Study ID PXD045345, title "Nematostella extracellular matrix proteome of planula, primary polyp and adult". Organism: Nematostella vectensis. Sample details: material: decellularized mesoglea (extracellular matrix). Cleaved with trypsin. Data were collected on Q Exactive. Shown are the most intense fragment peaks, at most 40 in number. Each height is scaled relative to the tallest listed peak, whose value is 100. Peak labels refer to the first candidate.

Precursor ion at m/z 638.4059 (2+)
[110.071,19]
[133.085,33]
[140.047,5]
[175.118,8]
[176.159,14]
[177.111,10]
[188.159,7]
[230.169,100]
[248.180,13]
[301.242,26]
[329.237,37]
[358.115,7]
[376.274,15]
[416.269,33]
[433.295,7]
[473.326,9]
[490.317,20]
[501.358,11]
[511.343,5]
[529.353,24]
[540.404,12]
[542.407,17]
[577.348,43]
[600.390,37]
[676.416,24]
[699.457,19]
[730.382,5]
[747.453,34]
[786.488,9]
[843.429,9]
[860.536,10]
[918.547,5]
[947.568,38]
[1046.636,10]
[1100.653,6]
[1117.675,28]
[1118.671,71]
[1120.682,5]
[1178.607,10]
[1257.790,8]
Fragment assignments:
* 376.274 = y1
* 433.295 = y2
* 490.317 = y3
* 577.348 = y4
* 676.416 = y5
* 747.453 = y6
* 860.536 = y7
* 947.568 = y8
* 329.237 = b1
* 416.269 = b2
* 529.353 = b3
* 600.390 = b4
* 699.457 = b5
* 786.488 = b6
* 511.343 = b3-H2O
* 301.242 = a1
* 501.358 = a3
* 230.169 = tag ion
Shortlist:
1. [+229.1629]-VSIAVSGGK[+229.1629]	0.99
Chemical formula: C51[13C]8H104N12[15N]2O16
Matched intensity: 61%
Bond coverage: 8 of 8
Taxon: Nematostella vectensis
Order not fixed by the main ion series: none